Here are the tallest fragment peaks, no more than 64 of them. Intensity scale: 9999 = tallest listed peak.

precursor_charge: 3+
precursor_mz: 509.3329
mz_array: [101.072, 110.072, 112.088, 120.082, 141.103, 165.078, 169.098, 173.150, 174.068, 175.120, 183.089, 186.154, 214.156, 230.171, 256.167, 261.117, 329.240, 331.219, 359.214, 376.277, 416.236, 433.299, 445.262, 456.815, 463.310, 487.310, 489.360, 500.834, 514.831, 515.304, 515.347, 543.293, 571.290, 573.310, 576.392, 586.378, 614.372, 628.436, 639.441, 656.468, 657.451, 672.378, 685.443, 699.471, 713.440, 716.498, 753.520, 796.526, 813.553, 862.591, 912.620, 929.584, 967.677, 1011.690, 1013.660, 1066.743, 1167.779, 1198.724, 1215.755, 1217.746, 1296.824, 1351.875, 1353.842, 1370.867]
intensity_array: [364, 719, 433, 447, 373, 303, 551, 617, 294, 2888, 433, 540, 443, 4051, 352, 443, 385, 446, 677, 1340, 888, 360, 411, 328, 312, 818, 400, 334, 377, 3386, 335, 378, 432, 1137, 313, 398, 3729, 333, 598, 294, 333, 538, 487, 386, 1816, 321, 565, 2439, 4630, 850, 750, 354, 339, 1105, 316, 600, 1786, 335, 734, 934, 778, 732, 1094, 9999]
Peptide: [TMT6plex]-EGVVVPALK[TMT6plex]R
Assignment confidence: confident
PTMs: a TMT 6/10/11-plex tag on the N-terminus and a TMT 6/10/11-plex tag on K9
Formula: C64[13C]8H126N16[15N]2O17
Mass error: +0.7 ppm
Backbone bonds with an ion: 7 of 9
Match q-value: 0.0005
Source protein: Adenylosuccinate lyase (purB, Q0K722)
Labelled peaks: y5+ 813.55; intact tag 230.17; b4+ 614.37; b3+ 515.30; y1+ 175.12; y5-NH3+ 796.53; b5+ 713.44; y9+ 1167.78; y7+ 1011.69; b2+ 416.24; a3+ 487.31; y6+ 912.62; b9+ 1351.88; b1+ 359.21; internal PALK[TMT6plex] 639.44; internal PA 169.10; a5+ 685.44; a1+ 331.22; imm R-NH3 112.09; a4+ 586.38; y4-NH3+ 699.47; internal PA-CO 141.10; internal GVV 256.17; y2-NH3+ 515.35; y3-NH3+ 628.44; y6++ 456.82; y4+ 716.50

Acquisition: Sample species: Cupriavidus necator H16. Cells lysed in urea or heated over a 30–100 °C gradient then lysed; tryptic digestion, TMT-10plex labelling for thermal profiling; nano-LC C18, 300 min gradient; Q Exactive positive mode, top-12 DDA HCD; MaxQuant search. Digestion: trypsin. Instrument = Q Exactive. Multiply charged fragments may be listed at their singly charged m/z, since the data were charge-deconvoluted.